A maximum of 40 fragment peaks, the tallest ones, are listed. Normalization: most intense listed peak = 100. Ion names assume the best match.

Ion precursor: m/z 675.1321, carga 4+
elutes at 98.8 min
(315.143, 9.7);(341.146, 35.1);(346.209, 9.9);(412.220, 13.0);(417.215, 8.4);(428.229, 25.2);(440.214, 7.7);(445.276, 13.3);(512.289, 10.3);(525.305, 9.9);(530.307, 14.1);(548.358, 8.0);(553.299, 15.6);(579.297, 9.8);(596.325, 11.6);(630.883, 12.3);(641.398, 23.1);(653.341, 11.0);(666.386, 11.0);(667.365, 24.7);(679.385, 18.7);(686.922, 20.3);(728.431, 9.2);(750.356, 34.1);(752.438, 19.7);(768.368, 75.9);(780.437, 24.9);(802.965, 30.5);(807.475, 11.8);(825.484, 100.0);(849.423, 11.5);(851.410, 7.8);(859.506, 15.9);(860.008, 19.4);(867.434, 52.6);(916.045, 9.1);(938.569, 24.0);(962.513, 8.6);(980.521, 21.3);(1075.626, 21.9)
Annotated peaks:
b2	315.143
internal PAGD	341.146
y3	346.209
internal TMIA	417.215
b3	428.229
internal PAGDV	440.214
y4	445.276
internal PAGDVL	553.299
b5-NH3	579.297
b5	596.325
y6	641.398
b6	653.341
y13^2	686.922
y7	728.431
b7-H2O	750.356
y14^2	752.438
b7	768.368
y15^2	802.965
y8-H2O	807.475
y8	825.484
b8-H2O	849.423
y16^2	859.506
y16^2 iso1	860.008
b8	867.434
y17^2	916.045
y9	938.569
b9-H2O	962.513
b9	980.521
y10	1075.626
Putative peptide: QWLPAGDVLLTMIAIHLPSPVVAQK (confident)
Theoretical neutral mass: 2696.5088 Da | Error: -3.5 ppm | Cleavages seen: 17 of 24 | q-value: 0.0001 | Order not fixed by the main ion series: Q1-W2, P4-A5, I13-I15, P20-V21, A23-K25

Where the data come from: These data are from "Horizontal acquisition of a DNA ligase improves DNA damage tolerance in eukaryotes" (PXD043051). Taxon: Adineta vaga. Sample details: material: whole animal soluble protein extract. Digestion protease: trypsin. Instrument of acquisition: timsTOF Pro.